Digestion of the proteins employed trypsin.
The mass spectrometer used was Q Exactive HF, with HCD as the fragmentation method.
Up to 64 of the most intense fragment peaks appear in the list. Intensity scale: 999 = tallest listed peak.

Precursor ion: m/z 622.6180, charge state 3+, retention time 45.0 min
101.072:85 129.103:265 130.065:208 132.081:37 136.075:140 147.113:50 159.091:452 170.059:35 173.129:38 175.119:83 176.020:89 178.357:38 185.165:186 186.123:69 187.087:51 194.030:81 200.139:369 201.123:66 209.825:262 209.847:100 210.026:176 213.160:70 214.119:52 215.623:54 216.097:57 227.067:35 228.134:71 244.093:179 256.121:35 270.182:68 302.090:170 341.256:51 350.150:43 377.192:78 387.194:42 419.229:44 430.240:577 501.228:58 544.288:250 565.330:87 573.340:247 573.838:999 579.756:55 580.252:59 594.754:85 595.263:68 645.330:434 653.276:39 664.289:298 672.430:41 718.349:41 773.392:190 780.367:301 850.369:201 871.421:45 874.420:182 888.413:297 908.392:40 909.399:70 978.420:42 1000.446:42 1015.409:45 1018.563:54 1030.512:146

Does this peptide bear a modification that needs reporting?
The answer is no.

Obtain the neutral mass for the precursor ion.
Neutral mass = 3 × (m/z − 1.00728) = 1864.832 Da.

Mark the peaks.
{"175.119": "y1", "430.240": "y4", "215.623": "y4 2+", "544.288": "y5", "645.330": "y6", "773.392": "y7", "387.194": "y7 2+", "888.413": "y8", "501.228": "b4", "664.289": "b5", "850.369": "b6", "978.420": "b7", "653.276": "b10-NH3 2+", "101.072": "imm. Q", "136.075": "imm. Y", "159.091": "imm. W"}

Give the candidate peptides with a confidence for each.
KNEEYWQDQTNPASR (confidence 99%)

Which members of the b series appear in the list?
b4, b5, b6 and b7.

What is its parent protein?
Anaerobic ribonucleoside-triphosphate reductase (BSQ49_03235, A0A3Q8CBM9, Liquorilactobacillus hordei), residues 93 to 107.